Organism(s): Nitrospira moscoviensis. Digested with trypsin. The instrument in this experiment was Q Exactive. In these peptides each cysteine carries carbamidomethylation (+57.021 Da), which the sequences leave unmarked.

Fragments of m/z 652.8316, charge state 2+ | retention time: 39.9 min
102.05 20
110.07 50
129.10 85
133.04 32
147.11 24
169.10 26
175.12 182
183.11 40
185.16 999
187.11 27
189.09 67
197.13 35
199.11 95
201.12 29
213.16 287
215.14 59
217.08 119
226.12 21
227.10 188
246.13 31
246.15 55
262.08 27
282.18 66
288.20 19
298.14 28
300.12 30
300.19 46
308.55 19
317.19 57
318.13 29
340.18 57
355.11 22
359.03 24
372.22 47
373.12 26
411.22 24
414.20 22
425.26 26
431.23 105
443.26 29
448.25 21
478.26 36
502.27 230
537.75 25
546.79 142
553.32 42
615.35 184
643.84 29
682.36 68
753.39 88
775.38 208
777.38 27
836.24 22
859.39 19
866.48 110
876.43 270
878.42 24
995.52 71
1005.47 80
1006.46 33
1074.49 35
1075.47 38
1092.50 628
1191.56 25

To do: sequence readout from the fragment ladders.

Precursor at m/z 652.8316 and 2+, hence neutral mass 1303.649 Da.

Reading from the C-terminal end, the y series starts at water plus a proton (19.018):
y1 175.12: +156.10 = R
y2 246.15: +71.03 = A
y3 317.19: +71.04 = A
y4 431.23: +114.04 = N
y5 502.27: +71.04 = A
y6 615.35: +113.08 = L/I
y7 775.38: +160.03 = C(+57.02)
y8 876.43: +101.05 = T
y9 1005.47: +129.04 = E
y10 1092.50: +87.03 = S
The last y ion falls 212.16 short of MH+, which corresponds to a mass that would fit L/I + V

b ions in order from the N-terminus, measured from a proton (1.007):
b2 213.16: +212.15 = a mass that would fit L/I + V
b3 300.19: +87.03 = S

That gives {212.15}SETCLANAAR; these steps do not settle the rest. L = Leu or Ile.

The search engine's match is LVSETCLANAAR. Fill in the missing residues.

LV weighs 212.152, for the gap of 212.15.
Peptide mass: 1303.655 Da (calculated).

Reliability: firm
Assigned peaks:
* 175.12 = y1 +R
* 246.15 = y2 +A
* 317.19 = y3 +A
* 431.23 = y4 +N
* 502.27 = y5 +A
* 615.35 = y6 +L
* 775.38 = y7 +C
* 876.43 = y8 +T
* 1005.47 = y9 +E
* 1092.50 = y10 +S
* 213.16 = b2 +LV
* 300.19 = b3 +S
* 414.20 = y4-NH3
* 1074.49 = y10-H2O
* 1075.47 = y10-NH3
* 537.75 = y10-H2O²⁺
* 282.18 = b3-H2O
* 411.22 = b4-H2O
* 185.16 = a2
* 169.10 = int. VS-H2O
* 187.11 = int. VS
* 189.09 = int. SE-CO
* 217.08 = int. SE
* 262.08 = int. TC
* 300.12 = int. SET-H2O
* 318.13 = int. SET
* 102.05 = immonium E
* 133.04 = immonium C(cam)
Likely interfering peptide: IVPELAEQHIR (2+), giving y3 425.26, y4 553.32, y5 682.36, y6 753.39, y7 866.48, y8 995.52